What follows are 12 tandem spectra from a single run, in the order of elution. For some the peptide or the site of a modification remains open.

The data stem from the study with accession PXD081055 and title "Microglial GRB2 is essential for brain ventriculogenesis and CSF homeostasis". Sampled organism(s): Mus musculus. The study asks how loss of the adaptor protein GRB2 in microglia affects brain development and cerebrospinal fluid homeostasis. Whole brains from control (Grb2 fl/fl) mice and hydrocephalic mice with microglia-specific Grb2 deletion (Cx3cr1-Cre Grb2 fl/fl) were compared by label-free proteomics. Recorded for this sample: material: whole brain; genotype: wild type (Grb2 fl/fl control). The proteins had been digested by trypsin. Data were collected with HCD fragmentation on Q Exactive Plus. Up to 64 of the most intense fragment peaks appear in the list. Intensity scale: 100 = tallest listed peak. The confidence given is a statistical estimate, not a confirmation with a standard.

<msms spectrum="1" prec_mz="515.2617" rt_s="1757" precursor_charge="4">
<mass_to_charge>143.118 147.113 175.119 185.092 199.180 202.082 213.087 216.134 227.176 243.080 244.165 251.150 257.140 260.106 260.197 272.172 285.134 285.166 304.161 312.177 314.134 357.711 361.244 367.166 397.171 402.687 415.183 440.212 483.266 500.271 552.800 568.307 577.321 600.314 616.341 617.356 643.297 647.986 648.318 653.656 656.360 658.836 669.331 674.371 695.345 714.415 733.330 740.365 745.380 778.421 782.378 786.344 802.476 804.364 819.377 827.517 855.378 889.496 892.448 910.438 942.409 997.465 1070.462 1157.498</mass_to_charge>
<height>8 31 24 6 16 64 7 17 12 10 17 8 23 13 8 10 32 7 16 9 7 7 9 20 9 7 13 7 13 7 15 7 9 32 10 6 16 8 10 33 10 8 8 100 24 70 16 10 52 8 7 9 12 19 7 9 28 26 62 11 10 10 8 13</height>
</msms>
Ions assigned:
147.113  y1 +K
260.197  y2 +L
361.244  y3 +T
577.321  y5 +SE
674.371  y6 +P
889.496  y8 +SK
552.800  y10 2+ +SQ
658.836  y12 2+ +PD
600.314  y17 3+
653.656  y18 3+ +C(cam)
260.106  b2 +VC(cam)
656.360  y6-H2O
500.271  y9-H2O 2+
285.166  int AGR
314.134  int TPD
415.183  int PSET
Call: VC(cam)AGRPTPDSQSKPSETLK (0.99)
Protein's organism: Mus musculus
Observed mass: 2057.018 Da

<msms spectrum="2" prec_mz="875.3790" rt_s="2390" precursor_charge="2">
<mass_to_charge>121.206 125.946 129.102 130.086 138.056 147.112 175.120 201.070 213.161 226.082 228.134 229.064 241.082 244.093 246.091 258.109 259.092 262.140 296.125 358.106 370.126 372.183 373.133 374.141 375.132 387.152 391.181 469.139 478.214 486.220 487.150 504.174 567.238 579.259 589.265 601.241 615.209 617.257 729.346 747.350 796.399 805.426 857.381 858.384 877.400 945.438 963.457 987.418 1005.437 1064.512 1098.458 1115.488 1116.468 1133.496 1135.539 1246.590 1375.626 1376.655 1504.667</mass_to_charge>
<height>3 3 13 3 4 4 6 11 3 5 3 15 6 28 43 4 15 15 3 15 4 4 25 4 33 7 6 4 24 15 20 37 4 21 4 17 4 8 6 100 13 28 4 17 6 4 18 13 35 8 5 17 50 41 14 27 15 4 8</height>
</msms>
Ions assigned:
147.112  y1 +K
262.140  y2 +D
391.181  y3 +E
478.214  y4 +S
579.259  y5 +T
747.350  y7 +PA
1005.437  y9 +EE
1133.496  y10 +Q
1246.590  y11 +I
1375.626  y12 +E
1504.667  y13 +E
246.091  b2 +MN
375.132  b3 +E
504.174  b4 +E
617.257  b5 +I
129.102  y1-H2O
130.086  y1-NH3
729.346  y7-H2O
858.384  y8-H2O
987.418  y9-H2O
1115.488  y10-H2O
1116.468  y10-NH3
229.064  b2-NH3
358.106  b3-NH3
487.150  b4-NH3
589.265  a5
226.082  int NE-H2O
241.082  int EE-H2O
244.093  int NE
258.109  int QE
259.092  int EE
373.133  int NEE
387.152  int QEE
486.220  int NEEI
601.241  int PATSED
Call: MNEEIQEEPATSEDK (0.99)
Protein's organism: Mus musculus
Observed mass: 1748.743 Da

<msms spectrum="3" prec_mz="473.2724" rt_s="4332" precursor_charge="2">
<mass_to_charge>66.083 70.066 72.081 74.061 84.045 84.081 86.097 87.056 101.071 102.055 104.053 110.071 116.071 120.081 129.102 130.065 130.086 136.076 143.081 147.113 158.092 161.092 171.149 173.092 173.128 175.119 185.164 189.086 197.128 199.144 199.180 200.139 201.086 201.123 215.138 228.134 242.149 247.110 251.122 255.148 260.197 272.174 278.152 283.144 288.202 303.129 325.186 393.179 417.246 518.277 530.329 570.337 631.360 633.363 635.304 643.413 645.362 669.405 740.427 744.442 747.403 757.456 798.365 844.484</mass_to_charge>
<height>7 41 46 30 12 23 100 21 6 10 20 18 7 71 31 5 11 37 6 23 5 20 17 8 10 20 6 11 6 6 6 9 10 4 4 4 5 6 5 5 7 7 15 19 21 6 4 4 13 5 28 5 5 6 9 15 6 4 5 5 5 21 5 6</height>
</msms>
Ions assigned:
175.119  y1 +R
288.202  y2 +I
417.246  y3 +E
530.329  y4 +L
643.413  y5 +L
757.456  y6 +N
844.484  y7 +S
189.086  b2 +TS
303.129  b3 +N
158.092  y1-NH3
740.427  y6-NH3
74.061  a1
161.092  a2
84.045  Imm-E-H2O
86.097  Imm-L/I
87.056  Imm-N
102.055  Imm-E
Call: TSNLLEIR (0.99)
Protein's organism: Mus musculus
Observed mass: 944.530 Da

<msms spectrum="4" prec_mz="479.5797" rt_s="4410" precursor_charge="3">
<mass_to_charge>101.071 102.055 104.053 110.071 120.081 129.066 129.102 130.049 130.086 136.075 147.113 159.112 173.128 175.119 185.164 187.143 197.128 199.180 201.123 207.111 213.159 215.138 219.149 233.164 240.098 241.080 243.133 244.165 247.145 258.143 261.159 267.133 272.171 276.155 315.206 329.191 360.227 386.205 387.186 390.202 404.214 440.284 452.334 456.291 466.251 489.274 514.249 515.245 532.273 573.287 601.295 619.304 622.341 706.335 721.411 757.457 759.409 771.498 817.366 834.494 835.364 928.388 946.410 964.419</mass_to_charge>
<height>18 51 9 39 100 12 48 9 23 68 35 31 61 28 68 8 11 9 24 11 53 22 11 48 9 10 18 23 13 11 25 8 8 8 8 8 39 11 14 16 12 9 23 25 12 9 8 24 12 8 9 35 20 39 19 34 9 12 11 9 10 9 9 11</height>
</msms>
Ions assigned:
147.113  y1 +K
276.155  y2 +E
404.214  y3 +Q
532.273  y4 +Q
619.304  y5 +S
706.335  y6 +S
964.419  y8 +EE
213.159  b2 +IV
360.227  b3 +F
129.102  y1-H2O
130.086  y1-NH3
258.143  y2-H2O
386.205  y3-H2O
387.186  y3-NH3
515.245  y4-NH3
601.295  y5-H2O
817.366  y7-H2O
946.410  y8-H2O
185.164  a2
390.202  int FLE
101.071  Imm-Q
102.055  Imm-E
120.081  Imm-F
Call: IVFLEESSQQEK (0.99)
Observed mass: 1435.717 Da

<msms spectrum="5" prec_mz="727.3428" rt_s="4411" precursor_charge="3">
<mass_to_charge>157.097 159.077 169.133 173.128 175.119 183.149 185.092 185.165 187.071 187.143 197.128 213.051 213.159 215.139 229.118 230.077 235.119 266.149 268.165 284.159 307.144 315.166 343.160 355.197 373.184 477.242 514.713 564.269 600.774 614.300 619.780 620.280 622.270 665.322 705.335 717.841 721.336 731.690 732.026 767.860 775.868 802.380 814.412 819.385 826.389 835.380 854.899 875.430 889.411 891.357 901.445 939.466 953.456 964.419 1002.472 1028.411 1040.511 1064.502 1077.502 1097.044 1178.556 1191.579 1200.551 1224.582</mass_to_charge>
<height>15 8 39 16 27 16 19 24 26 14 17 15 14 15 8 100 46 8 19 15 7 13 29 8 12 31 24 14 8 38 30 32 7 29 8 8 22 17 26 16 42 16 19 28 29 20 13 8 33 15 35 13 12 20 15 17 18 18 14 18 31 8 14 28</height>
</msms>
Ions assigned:
307.144  y2 +C(cam)K
622.270  y4 +EW
721.336  y5 +V
1200.551  y10
600.774  y10 2+
235.119  b2 +HP
564.269  b5 +SIE
665.322  b6 +T
1077.502  b10
1178.556  b11 +T
875.430  b8-H2O
835.380  b16-H2O 2+
Call: HPSIETLDSPTGSHVEWC(cam)K (0.99)
Protein's organism: Mus musculus
Observed mass: 2179.007 Da

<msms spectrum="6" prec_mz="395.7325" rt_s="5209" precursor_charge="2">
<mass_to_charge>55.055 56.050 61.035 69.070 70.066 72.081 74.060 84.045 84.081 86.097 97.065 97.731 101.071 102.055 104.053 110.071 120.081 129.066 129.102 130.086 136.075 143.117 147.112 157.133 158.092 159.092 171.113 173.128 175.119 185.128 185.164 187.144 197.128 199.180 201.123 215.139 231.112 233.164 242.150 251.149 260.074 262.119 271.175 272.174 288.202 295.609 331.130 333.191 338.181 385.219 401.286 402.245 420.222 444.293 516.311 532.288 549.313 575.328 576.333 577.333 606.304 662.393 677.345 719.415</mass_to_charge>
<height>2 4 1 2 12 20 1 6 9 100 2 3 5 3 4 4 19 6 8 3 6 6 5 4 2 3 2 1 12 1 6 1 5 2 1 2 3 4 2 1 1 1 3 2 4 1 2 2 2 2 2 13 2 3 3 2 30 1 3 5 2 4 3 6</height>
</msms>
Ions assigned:
175.119  y1 +R
288.202  y2 +L
549.313  y4 +NF
719.415  y6 +VA
171.113  b2 +AV
242.150  b3 +A
158.092  y1-NH3
271.175  y2-NH3
532.288  y4-NH3
338.181  b4-H2O
143.117  a2
262.119  int NF
72.081  Imm-V
86.097  Imm-L/I
120.081  Imm-F
Call: AVANFLR (0.25); alternatively AVANFIR (0.25)
I/L variants: identical fragment masses.
Observed mass: 789.450 Da

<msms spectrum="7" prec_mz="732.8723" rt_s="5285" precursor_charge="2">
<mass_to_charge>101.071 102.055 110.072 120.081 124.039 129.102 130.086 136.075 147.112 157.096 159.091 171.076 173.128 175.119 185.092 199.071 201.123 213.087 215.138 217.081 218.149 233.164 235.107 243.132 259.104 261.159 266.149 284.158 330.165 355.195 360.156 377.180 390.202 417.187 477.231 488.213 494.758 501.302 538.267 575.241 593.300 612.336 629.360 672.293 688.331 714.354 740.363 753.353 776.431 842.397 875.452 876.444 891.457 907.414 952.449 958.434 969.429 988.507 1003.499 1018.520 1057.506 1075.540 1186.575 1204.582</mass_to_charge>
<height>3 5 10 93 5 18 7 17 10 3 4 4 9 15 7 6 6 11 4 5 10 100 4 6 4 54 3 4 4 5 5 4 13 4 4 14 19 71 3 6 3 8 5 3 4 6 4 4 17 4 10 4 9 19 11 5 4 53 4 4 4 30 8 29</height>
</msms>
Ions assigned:
147.112  y1 +K
218.149  y2 +A
501.302  y5 +PSV
629.360  y6 +Q
776.431  y7 +F
891.457  y8 +D
988.507  y9 +P
494.758  y9 2+
1075.540  y10 +S
1204.582  y11 +E
261.159  b2 +FL
390.202  b3 +E
477.231  b4 +S
129.102  y1-H2O
130.086  y1-NH3
201.123  y2-NH3
612.336  y6-NH3
1186.575  y11-H2O
233.164  a2
157.096  int SP-CO
185.092  int SP
199.071  int ES-H2O
213.087  int PD
215.138  int LE-CO
217.081  int ES
243.132  int LE
266.149  int PSV-H2O
284.158  int PSV
330.165  int LES
355.195  int PSVA
360.156  int PDF
488.213  int PDFQ
672.293  int PDFQPS
101.071  Imm-Q
102.055  Imm-E
120.081  Imm-F
Call: FLESPDFQPSVAK (0.99)
Protein's organism: Mus musculus
Observed mass: 1463.730 Da

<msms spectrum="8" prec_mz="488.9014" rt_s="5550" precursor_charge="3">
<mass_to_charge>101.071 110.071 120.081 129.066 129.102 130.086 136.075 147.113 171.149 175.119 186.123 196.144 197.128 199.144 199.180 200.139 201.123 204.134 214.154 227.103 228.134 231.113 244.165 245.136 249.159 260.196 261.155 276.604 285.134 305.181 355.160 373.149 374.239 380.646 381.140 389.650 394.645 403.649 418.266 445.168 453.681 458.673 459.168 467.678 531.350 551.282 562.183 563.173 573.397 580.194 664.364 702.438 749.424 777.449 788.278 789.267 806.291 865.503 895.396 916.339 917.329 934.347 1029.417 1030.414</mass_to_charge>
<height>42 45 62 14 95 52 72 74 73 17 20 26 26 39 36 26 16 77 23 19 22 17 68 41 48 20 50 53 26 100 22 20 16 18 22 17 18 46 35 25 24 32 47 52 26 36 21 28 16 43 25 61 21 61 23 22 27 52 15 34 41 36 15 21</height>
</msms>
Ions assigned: -
Call: not identified
Observed mass: 1463.682 Da

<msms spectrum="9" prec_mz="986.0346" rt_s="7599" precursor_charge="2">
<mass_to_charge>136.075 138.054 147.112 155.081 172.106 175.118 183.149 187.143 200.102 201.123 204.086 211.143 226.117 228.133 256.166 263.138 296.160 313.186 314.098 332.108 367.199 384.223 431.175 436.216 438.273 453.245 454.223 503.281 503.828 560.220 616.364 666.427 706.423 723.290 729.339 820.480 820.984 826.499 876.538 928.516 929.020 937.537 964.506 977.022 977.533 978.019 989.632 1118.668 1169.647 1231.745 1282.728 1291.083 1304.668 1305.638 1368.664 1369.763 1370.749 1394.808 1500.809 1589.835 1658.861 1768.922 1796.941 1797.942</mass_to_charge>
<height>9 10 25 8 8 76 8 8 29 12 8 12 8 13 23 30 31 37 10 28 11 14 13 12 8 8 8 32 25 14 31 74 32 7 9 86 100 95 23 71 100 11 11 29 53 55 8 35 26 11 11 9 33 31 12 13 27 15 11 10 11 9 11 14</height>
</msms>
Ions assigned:
147.112  y1 +K
503.281  y4 +NLE
616.364  y5 +L
826.499  y7 +PI
1169.647  y10 +NTQ
1282.728  y11 +L
1369.763  y12 +S
1500.809  y13 +M
1658.861  y15 +AS
200.102  b2 +QA
313.186  b3 +L
384.223  b4 +A
937.537  y8-NH3
296.160  b3-NH3
367.199  b4-NH3
453.245  b5-H2O
454.223  b5-NH3
172.106  a2
977.022  p-H2O 2+
256.166  int ALA
Call: QALASMSLNTQPILNLEK (0.99)
Protein's organism: Mus musculus
Observed mass: 1970.055 Da
Further peaks fit a co-eluting peptide: DTDVEYLEIARPPLALR (2+), giving y1 175.118, b3 332.108, b4 431.175, b5 560.220, y6 666.427, b16 1796.941

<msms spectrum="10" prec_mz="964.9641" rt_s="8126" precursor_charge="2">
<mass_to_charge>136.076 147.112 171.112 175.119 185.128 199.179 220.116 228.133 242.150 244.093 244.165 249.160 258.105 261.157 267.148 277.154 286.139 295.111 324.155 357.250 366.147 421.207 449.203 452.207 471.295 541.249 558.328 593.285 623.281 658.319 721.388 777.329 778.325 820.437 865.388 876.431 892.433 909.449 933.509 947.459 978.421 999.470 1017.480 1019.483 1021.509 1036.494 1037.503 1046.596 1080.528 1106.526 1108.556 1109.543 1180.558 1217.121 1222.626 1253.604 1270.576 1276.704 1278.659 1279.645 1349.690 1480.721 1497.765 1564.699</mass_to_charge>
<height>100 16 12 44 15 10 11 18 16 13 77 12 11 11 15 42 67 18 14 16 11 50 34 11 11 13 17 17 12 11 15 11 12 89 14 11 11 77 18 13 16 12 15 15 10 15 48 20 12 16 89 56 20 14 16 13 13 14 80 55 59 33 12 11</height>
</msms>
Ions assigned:
147.112  y1 +K
244.165  y2 +P
357.250  y3 +L
471.295  y4 +N
558.328  y5 +S
721.388  y6 +Y
909.449  y8 +GM
1037.503  y9 +Q
1108.556  y10 +A
1278.659  y12 +GL
1349.690  y13 +A
1480.721  y14 +M
286.139  b3 +GDL
449.203  b4 +Y
892.433  b9
1019.483  y9-H2O
421.207  a4
171.112  int GL
185.128  int LA
228.133  int NL
242.150  int AGL
249.160  int LY-CO
277.154  int LY
295.111  int YM
366.147  int YMA
136.076  Imm-Y
Call: GDLYMAGLAQGMYSNLPK (0.99)
Observed mass: 1927.914 Da

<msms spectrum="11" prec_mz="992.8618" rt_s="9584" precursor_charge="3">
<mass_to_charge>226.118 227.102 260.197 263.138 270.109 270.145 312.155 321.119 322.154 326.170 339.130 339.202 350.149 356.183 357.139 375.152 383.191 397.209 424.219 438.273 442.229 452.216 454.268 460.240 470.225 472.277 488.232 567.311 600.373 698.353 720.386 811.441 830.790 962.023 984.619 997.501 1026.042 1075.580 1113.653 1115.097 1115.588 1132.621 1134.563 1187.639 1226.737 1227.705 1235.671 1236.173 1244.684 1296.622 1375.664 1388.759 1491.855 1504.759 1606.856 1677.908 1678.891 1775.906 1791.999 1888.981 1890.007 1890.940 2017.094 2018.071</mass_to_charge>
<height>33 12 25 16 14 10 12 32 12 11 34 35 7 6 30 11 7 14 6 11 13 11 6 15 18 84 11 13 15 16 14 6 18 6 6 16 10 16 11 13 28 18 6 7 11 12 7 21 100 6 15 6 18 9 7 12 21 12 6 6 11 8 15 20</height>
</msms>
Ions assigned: -
Call: no peptide assigned
Observed mass: 2975.564 Da

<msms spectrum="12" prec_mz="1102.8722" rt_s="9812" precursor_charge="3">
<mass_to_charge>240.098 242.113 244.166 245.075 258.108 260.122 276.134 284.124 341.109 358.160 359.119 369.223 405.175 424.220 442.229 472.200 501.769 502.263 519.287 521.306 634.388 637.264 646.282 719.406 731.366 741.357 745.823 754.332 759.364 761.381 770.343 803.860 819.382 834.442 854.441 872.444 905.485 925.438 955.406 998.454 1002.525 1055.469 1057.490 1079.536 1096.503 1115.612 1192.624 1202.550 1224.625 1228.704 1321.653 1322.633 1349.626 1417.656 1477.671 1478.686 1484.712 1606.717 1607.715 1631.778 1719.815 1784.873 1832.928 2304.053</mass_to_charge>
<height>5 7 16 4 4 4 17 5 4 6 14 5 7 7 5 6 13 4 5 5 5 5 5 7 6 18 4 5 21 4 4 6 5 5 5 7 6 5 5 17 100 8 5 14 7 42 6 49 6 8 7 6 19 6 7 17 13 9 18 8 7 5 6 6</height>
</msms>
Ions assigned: -
Call: not identified
Observed mass: 3305.595 Da